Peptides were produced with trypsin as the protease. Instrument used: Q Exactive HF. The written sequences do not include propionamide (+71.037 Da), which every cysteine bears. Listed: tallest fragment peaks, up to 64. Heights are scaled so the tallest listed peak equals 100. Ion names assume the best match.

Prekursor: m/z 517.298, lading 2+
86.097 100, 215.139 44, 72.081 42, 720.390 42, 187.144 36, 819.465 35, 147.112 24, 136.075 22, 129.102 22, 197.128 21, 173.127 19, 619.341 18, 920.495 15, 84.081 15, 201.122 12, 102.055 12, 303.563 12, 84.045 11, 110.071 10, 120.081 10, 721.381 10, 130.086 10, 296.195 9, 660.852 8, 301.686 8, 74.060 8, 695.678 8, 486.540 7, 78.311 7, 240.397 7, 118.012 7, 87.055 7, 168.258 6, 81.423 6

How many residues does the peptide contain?
Number of residues: 10.

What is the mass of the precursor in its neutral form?
First m/z − 1.00728, then × 2: 1032.581 Da.

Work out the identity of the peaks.
147.112 -> y1 +K | 619.341 -> y6 | 720.390 -> y7 +T | 819.465 -> y8 +V | 920.495 -> y9 +T | 215.139 -> b2 +IT | 129.102 -> y1-H2O | 130.086 -> y1-NH3 | 197.128 -> b2-H2O | 296.195 -> b3-H2O | 187.144 -> a2 | 173.127 -> internal-TV-CO | 201.122 -> internal-TV | 72.081 -> imm(V) | 74.060 -> imm(T) | 84.081 -> imm(K-NH3) | 86.097 -> imm(L/I) | 87.055 -> imm(N)

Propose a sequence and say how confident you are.
* ITVTTGSNIK (0.99)

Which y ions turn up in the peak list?
y1, y6, y7, y8 and y9.

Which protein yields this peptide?
Chromosome 20 open reading frame 108 ortholog (FAM210B, A1A4K7), residues 67 to 76.